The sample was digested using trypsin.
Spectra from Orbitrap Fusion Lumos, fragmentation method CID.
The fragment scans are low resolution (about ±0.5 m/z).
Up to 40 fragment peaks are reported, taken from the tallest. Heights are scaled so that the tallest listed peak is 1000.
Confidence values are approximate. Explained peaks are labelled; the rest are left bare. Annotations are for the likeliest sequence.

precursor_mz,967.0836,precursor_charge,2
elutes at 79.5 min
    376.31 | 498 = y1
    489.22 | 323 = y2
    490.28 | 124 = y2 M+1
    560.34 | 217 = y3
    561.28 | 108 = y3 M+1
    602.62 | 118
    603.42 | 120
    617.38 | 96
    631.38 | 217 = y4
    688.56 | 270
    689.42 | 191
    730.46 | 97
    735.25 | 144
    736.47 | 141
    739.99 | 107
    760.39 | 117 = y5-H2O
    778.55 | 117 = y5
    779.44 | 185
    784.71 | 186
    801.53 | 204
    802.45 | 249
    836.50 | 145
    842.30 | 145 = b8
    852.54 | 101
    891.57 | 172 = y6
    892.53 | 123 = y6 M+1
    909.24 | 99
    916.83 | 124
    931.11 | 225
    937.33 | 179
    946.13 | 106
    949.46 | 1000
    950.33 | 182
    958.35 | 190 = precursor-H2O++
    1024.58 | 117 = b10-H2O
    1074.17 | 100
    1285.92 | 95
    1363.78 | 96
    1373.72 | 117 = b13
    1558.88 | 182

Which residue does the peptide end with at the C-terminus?
Residue: lysine (K).

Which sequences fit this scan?
VQALTTDISLIFAALK(+229.16)
Posterior probability: 99%

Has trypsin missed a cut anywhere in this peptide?
None present.

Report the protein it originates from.
La-related protein 1 (LARP1, Q6PKG0), residues 447 to 462.

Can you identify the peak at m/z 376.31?
The ion y1 gives the peak at m/z 376.31; it corresponds to the last residue (K), charge 1+.